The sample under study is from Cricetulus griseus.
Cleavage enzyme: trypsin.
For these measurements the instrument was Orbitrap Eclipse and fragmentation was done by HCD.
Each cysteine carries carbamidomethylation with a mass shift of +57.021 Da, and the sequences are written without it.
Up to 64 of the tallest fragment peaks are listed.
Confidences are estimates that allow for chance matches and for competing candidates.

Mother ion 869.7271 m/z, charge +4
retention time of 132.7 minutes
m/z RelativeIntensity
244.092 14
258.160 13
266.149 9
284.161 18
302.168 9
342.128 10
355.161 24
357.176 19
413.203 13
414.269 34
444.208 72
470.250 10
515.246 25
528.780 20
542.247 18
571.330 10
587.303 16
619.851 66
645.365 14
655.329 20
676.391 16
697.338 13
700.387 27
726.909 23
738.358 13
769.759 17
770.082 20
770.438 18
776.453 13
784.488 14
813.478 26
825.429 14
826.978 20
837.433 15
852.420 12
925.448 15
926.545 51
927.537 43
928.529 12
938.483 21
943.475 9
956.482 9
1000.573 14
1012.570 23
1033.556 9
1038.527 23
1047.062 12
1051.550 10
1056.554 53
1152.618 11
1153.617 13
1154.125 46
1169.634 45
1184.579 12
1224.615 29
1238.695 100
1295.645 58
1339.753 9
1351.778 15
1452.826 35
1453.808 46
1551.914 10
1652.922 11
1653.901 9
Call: TKDELLLNELPSVEELTVTLPEDIELKPLGK
How sure: very likely
Elemental formula: C156H263N35O53 | Monoisotopic mass: 3474.8960 Da | Precursor mass error: -4.8 ppm | Matched intensity: 57% | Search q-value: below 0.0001 | Residues whose order the peaks leave open: T1-L5, N8-E9, P11-V13, E14-L16, E22-I24, E25-K27, P28-K31
Explained peaks: 244.092 [int NE] | 266.149 [int PSV-H2O] | 284.161 [int PSV] | 302.168 [int TVT] | 342.128 [int PED] | 357.176 [int LNE] | 413.203 [int PSVE] | 414.269 [y_4] | 528.780 [b_9^2] | 542.247 [int PSVEE] | 571.330 [y_10^2] | 587.303 [b_5] | 619.851 [y_11^2] | 655.329 [int PSVEEL] | 676.391 [y_12^2] | 697.338 [int PEDIEL] | 700.387 [b_6] | 726.909 [b_13^2] | 769.759 [y_21^3] | 776.453 [y_14^2] | 784.488 [y_7] | 813.478 [b_7] | 826.978 [y_15^2] | 1012.570 [y_18^2] | 1038.527 [b_9-H2O] | 1056.554 [b_9] | 1152.618 [b_10-NH3] | 1153.617 [b_10-NH3+i] | 1154.125 [y_21^2] | 1169.634 [b_10] | 1238.695 [y_11] | 1351.778 [y_12] | 1452.826 [y_13] | 1551.914 [y_14] | 1652.922 [y_15]